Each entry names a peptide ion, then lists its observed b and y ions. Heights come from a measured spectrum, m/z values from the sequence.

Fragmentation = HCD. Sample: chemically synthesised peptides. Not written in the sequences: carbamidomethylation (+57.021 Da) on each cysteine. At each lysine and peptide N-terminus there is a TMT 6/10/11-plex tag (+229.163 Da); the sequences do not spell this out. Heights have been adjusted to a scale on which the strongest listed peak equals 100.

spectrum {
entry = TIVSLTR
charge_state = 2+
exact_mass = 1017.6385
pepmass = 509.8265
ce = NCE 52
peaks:
| 175.119 | 100.0 | = y1
| 276.167 | 15.0 | = y2
| 331.218 | 83.0 | = b1
| 389.251 | 7.0 | = y3
| 444.302 | 86.0 | = b2
| 476.283 | 10.0 | = y4
| 543.370 | 54.0 | = b3
| 575.351 | 7.0 | = y5
| 630.402 | 31.0 | = b4
| 688.435 | 5.0 | = y6
| 743.486 | 2.0 | = b5
}

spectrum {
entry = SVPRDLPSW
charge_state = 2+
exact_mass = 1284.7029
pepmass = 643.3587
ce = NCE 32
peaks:
| 205.097 | 9.0 | = y1
| 292.129 | 15.0 | = y2
| 317.202 | 16.0 | = b1
| 335.216 | 7.0 | = b4 2+
| 389.182 | 45.0 | = y3
| 392.729 | 100.0 | = b5 2+
| 416.271 | 32.0 | = b2
| 449.271 | 22.0 | = b6 2+
| 497.798 | 14.0 | = b7 2+
| 502.266 | 13.0 | = y4
| 541.314 | 23.0 | = b8 2+
| 669.424 | 2.0 | = b4
| 784.451 | 21.0 | = b5
| 870.447 | 35.0 | = y7
| 897.536 | 8.0 | = b6
| 969.515 | 15.0 | = y8
| 1081.620 | 6.0 | = b8
}

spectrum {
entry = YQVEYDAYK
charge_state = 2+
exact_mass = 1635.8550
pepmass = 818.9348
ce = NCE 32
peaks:
| 376.276 | 43.0 | = y1
| 393.234 | 47.0 | = b1
| 521.292 | 62.0 | = b2
| 539.339 | 27.0 | = y2
| 610.376 | 100.0 | = y3
| 620.361 | 32.0 | = b3
| 725.403 | 25.0 | = y4
| 749.403 | 50.0 | = b4
| 888.466 | 37.0 | = y5
| 912.466 | 16.0 | = b5
| 1017.509 | 40.0 | = y6
| 1027.493 | 85.0 | = b6
| 1098.531 | 24.0 | = b7
| 1116.578 | 30.0 | = y7
| 1244.636 | 25.0 | = y8
| 1261.594 | 21.0 | = b8
}

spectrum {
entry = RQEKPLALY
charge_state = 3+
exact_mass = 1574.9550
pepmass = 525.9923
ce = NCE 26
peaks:
| 182.081 | 40.9 | = y1
| 295.165 | 18.3 | = y2
| 322.190 | 11.3 | = b3 2+
| 500.819 | 38.0 | = b4 2+
| 576.339 | 11.3 | = y5
| 605.887 | 18.3 | = b6 2+
| 641.406 | 100.0 | = b7 2+
| 697.948 | 80.3 | = b8 2+
| 933.597 | 7.0 | = y6
}

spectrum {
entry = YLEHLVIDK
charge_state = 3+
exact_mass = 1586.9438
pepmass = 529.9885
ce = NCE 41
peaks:
| 376.276 | 35.0 | = y1
| 386.713 | 52.0 | = b4 2+
| 393.234 | 14.0 | = b1
| 443.255 | 3.0 | = b5 2+
| 491.303 | 23.0 | = y2
| 506.318 | 19.0 | = b2
| 604.387 | 31.0 | = y3
| 635.360 | 100.0 | = b3
| 703.455 | 20.0 | = y4
| 772.419 | 19.0 | = b4
| 816.539 | 4.0 | = y5
| 885.503 | 1.0 | = b5
}

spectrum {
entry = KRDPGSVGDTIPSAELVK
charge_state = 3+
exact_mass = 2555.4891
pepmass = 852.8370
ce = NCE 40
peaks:
| 372.268 | 6.0 | = b2 2+
| 376.276 | 97.0 | = y1
| 429.782 | 47.0 | = b3 2+
| 475.344 | 37.0 | = y2
| 506.819 | 3.0 | = b5 2+
| 550.335 | 5.0 | = b6 2+
| 587.428 | 6.0 | = b1
| 588.428 | 26.0 | = y3
| 599.869 | 3.0 | = b7 2+
| 628.380 | 6.0 | = b8 2+
| 685.893 | 100.0 | = b9 2+
| 717.471 | 9.0 | = y4
| 736.417 | 23.0 | = b10 2+
| 743.529 | 3.0 | = b2
| 788.508 | 12.0 | = y5
| 792.959 | 9.0 | = b11 2+
| 858.556 | 24.0 | = b3
| 875.540 | 15.0 | = y6
| 907.491 | 3.0 | = y16 2+
| 920.520 | 2.0 | = b14 2+
| 972.593 | 35.0 | = y7
| 985.041 | 4.0 | = b15 2+
| 985.541 | 5.0 | = y17 2+
| 1370.779 | 15.0 | = b9
}

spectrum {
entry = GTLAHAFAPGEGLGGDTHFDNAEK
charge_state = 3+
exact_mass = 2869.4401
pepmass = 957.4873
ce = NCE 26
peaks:
| 376.276 | 28.6 | = y1
| 390.732 | 14.3 | = b6 2+
| 464.266 | 14.3 | = b7 2+
| 499.785 | 42.8 | = b8 2+
| 545.280 | 14.3 | = y7 2+
| 572.361 | 14.3 | = b4
| 595.804 | 42.8 | = y8 2+
| 690.398 | 28.6 | = y4
| 709.419 | 14.3 | = b5
| 710.339 | 14.3 | = y11 2+
| 780.457 | 14.3 | = b6
| 795.391 | 14.3 | = y13 2+
| 805.425 | 28.6 | = y5
| 840.931 | 14.3 | = b16 2+
| 927.525 | 28.6 | = b7
| 952.494 | 100.0 | = y6
| 959.984 | 28.6 | = b18 2+
| 972.468 | 28.6 | = y17 2+
| 998.562 | 57.1 | = b8
| 1033.518 | 14.3 | = b19 2+
}

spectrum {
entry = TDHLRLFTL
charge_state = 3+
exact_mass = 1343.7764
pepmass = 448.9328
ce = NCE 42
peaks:
| 132.102 | 27.0 | = y1
| 233.150 | 7.0 | = y2
| 292.156 | 22.0 | = b3 2+
| 331.218 | 10.0 | = b1
| 348.698 | 5.0 | = b4 2+
| 426.748 | 80.0 | = b5 2+
| 446.245 | 100.0 | = b2
| 483.290 | 10.0 | = b6 2+
| 556.824 | 4.0 | = b7 2+
| 583.304 | 30.0 | = b3
| 649.403 | 6.0 | = y5
| 696.388 | 7.0 | = b4
| 762.487 | 3.0 | = y6
}

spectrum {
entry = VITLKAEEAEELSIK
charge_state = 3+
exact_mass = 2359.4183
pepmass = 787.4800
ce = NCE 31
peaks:
| 329.239 | 43.0 | = b1
| 376.276 | 61.0 | = y1
| 442.323 | 17.0 | = b2
| 489.360 | 27.0 | = y2
| 507.360 | 25.0 | = b5 2+
| 542.878 | 15.0 | = b6 2+
| 543.370 | 18.0 | = b3
| 576.392 | 59.0 | = y3
| 607.400 | 55.0 | = b7 2+
| 656.454 | 6.0 | = b4
| 671.921 | 69.0 | = b8 2+
| 689.476 | 39.0 | = y4
| 707.440 | 45.0 | = b9 2+
| 771.961 | 60.0 | = b10 2+
| 818.518 | 30.0 | = y5
| 836.482 | 100.0 | = b11 2+
| 852.993 | 16.0 | = y11 2+
| 893.024 | 67.0 | = b12 2+
| 909.535 | 12.0 | = y12 2+
| 936.540 | 38.0 | = b13 2+
| 947.561 | 21.0 | = y6
| 960.059 | 33.0 | = y13 2+
| 993.082 | 9.0 | = b14 2+
| 1016.601 | 80.0 | = y14 2+
| 1018.598 | 39.0 | = y7
| 1147.641 | 23.0 | = y8
| 1213.792 | 3.0 | = b7
| 1276.683 | 10.0 | = y9
| 1347.720 | 15.0 | = y10
}

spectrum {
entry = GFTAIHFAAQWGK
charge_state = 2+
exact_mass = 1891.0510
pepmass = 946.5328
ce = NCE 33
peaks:
| 287.192 | 12.0 | = b1
| 376.276 | 100.0 | = y1
| 433.297 | 38.0 | = y2
| 434.260 | 14.0 | = b2
| 535.308 | 17.0 | = b3
| 587.322 | 6.0 | = y8 2+
| 606.345 | 65.0 | = b4
| 619.377 | 32.0 | = y3
| 719.429 | 51.0 | = b5
| 747.435 | 17.0 | = y4
| 818.472 | 29.0 | = y5
| 856.488 | 33.0 | = b6
| 889.509 | 29.0 | = y6
| 1003.556 | 16.0 | = b7
| 1036.578 | 29.0 | = y7
| 1074.593 | 13.0 | = b8
| 1145.630 | 15.0 | = b9
| 1173.637 | 36.0 | = y8
| 1273.689 | 10.0 | = b10
| 1286.721 | 7.0 | = y9
}

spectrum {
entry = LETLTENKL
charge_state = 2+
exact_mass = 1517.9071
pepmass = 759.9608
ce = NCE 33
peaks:
| 343.254 | 98.0 | = b1
| 472.297 | 100.0 | = b2
| 489.360 | 26.0 | = y2
| 573.345 | 43.0 | = b3
| 603.403 | 51.0 | = y3
| 686.429 | 37.0 | = b4
| 694.414 | 68.0 | = b8 2+
| 732.445 | 27.0 | = y4
| 787.476 | 18.0 | = b5
| 833.493 | 38.0 | = y5
| 916.519 | 19.0 | = b6
| 946.577 | 17.0 | = y6
| 1030.562 | 9.0 | = b7
| 1047.625 | 30.0 | = y7
| 1176.667 | 28.0 | = y8
}

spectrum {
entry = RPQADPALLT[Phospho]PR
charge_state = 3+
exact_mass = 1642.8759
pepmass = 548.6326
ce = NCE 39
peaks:
| 175.119 | 13.0 | = y1
| 193.639 | 1.0 | = b1 2+
| 272.172 | 44.0 | = y2
| 306.195 | 1.0 | = b3 2+
| 341.714 | 1.0 | = b4 2+
| 386.271 | 2.0 | = b1
| 399.227 | 100.0 | = b5 2+
| 447.753 | 3.0 | = b6 2+
| 483.272 | 14.0 | = b7 2+
| 539.814 | 14.0 | = b8 2+
| 596.356 | 3.0 | = b9 2+
| 797.447 | 6.0 | = b5
| 965.537 | 3.0 | = b7
| 1078.621 | 1.0 | = b8
}